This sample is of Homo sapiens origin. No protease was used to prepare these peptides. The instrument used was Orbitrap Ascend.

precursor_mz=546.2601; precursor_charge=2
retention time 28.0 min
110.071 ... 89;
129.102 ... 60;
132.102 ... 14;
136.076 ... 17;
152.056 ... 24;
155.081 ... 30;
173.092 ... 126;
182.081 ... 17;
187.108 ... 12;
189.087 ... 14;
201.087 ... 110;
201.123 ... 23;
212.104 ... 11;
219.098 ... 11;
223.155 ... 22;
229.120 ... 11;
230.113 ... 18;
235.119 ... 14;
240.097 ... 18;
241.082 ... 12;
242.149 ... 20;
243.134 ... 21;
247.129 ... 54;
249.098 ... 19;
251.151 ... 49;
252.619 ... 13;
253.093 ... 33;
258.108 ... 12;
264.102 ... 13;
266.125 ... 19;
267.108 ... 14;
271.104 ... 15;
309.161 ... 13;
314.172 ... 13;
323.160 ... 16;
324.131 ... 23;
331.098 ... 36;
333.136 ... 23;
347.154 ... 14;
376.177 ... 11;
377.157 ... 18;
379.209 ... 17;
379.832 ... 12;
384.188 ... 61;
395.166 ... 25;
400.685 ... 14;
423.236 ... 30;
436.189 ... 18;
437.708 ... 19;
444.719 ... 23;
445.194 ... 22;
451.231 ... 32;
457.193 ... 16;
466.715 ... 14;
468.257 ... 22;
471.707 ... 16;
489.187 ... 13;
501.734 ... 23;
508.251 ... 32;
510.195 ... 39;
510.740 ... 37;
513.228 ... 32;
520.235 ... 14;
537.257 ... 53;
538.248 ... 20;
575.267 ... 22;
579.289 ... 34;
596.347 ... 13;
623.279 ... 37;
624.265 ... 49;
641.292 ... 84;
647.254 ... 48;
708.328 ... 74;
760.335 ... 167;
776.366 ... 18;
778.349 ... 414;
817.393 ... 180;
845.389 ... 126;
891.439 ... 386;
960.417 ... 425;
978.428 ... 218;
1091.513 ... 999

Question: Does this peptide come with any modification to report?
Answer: No reportable modification.

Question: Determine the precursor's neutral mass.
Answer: It comes to 1090.506 Da, via (m/z − 1.00728) × 2.

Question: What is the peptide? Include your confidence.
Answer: AELHQEHDL
Reliability: 99%
Lower-ranked matches: -

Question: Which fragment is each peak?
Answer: imm H 110.071; y1 132.102; a2 173.092; b2 201.087; internal LH-CO 223.155; y2-H2O 229.120; internal QE-CO 230.113; internal QE-H2O 240.097; internal EL 243.134; y2 247.129; internal EH-H2O 249.098; internal LH 251.151; internal HD 253.093; internal QE 258.108; internal HQ 266.125; internal EH 267.108; b3 314.172; internal HQE-H2O 377.157; internal LHQ 379.209; y3 384.188; internal HQE 395.166; a4 423.236; y7-NH3++ 437.708; b4 451.231; b8-H2O++ 471.707; y8-H2O++ 501.734; internal ELHQ 508.251; internal QEHD 510.195; y8++ 510.740; y4 513.228; precursor-H2O++ 537.257; b5 579.289; y5-H2O 623.279; y5-NH3 624.265; y5 641.292; b6 708.328; y6-H2O 760.335; y6 778.349; a7 817.393; b7 845.389; y7 891.439; b8 960.417; precursor 1091.513

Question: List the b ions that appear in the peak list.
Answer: b2, b3, b4, b5, b6, b7 and b8.